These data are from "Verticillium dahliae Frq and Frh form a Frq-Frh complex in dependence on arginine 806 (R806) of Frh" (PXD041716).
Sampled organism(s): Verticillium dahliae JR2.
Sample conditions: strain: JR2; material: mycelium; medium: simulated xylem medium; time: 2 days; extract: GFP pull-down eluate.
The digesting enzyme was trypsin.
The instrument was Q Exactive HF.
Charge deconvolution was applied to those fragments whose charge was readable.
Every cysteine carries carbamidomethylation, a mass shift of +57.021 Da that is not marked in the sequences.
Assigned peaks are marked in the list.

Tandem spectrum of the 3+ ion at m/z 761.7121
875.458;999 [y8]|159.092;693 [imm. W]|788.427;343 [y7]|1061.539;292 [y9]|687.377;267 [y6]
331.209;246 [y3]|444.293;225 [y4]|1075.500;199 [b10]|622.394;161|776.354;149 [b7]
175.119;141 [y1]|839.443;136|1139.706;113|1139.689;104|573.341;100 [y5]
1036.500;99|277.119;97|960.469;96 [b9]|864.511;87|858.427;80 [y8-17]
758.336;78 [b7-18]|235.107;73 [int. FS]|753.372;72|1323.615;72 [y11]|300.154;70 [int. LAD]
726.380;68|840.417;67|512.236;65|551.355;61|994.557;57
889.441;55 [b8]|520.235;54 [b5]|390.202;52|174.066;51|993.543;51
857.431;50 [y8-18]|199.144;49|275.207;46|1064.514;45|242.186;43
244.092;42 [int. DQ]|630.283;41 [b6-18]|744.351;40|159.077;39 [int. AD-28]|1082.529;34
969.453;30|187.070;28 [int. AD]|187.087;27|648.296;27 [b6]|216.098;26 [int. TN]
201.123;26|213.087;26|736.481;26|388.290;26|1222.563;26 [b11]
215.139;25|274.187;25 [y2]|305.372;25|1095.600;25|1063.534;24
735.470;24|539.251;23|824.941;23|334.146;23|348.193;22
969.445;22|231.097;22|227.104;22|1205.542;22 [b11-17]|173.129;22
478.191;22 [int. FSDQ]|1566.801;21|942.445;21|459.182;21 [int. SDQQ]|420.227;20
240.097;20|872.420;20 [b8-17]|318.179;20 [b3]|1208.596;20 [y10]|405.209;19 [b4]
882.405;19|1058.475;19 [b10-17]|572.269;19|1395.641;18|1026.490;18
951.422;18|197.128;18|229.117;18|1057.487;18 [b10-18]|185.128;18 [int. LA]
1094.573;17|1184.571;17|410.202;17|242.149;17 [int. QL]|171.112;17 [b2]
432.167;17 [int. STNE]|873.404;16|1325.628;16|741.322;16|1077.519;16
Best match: LGFSDQQLADFWSTNEIGVR
Probability: 90%
Mods: none
Molecular formula: C102H151N27O33
Monoisotopic mass: 2282.0968 Da
Precursor error: +7.8 ppm
Matched intensity: 67%
Backbone bonds with an ion: 18 of 19
Neutral mass: 2282.114 Da
Order not fixed by the main ion series: L1-G2